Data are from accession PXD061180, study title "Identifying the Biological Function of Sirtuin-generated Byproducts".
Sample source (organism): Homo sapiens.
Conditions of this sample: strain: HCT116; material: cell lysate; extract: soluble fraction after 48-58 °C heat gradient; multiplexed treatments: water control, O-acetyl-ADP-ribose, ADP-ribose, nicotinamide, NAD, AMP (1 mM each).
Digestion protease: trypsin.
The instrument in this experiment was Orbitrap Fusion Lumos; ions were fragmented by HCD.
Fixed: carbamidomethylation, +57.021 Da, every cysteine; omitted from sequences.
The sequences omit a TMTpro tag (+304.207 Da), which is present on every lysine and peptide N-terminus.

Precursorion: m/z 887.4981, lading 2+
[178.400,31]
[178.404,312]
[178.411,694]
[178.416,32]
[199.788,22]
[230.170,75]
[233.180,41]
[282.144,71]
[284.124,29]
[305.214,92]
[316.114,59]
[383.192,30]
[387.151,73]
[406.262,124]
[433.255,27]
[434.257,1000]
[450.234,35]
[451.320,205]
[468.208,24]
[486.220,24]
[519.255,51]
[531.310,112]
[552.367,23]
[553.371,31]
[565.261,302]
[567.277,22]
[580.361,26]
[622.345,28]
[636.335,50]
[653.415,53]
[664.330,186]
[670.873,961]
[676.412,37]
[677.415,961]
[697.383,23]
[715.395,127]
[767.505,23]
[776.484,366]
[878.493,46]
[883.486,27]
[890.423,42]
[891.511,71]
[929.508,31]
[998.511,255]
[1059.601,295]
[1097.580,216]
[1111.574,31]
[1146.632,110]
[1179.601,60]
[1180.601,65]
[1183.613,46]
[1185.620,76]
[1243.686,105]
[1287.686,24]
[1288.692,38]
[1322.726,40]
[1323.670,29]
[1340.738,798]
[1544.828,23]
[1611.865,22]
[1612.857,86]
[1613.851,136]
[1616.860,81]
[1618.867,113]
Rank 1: EPPSPADVPEK
Estimated confidence: 99%
Not ruled out: none close
Formula: C67[13C]14H130N14[15N]4O25; Calculated mass: 1772.9806 Da; Share of listed intensity explained: 71%; Cleavages seen: 9 of 10; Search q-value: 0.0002; Protein: Phosphofurin acidic cluster sorting protein 2 (PACS2, Q86VP3); Position in protein: 346-356; Neutral mass: 1772.982 Da
Peak annotations:
| m/z | ion |
|---|---|
| 451.320 | y1+ |
| 580.361 | y2+ |
| 677.415 | y3+ |
| 776.484 | y4+ |
| 891.511 | y5+ |
| 1059.601 | y7+ |
| 1146.632 | y8+ |
| 1243.686 | y9+ |
| 622.345 | y9++ |
| 1340.738 | y10+ |
| 670.873 | y10++ |
| 434.257 | b1+ |
| 531.310 | b2+ |
| 715.395 | b4+ |
| 883.486 | b6+ |
| 998.511 | b7+ |
| 1097.580 | b8+ |
| 1323.670 | b10+ |
| 1322.726 | y10-H2O+ |
| 697.383 | b4-H2O+ |
| 406.262 | a1+ |
| 878.493 | parent-H2O++ |
| 282.144 | internal-PPS |
| 284.124 | internal-PAD |
| 383.192 | internal-PADV |
| 450.234 | internal-PPSPA |
| 468.208 | internal-PSPAD |
| 565.261 | internal-PPSPAD |
| 567.277 | internal-PSPADV |
| 305.214 | intact tag |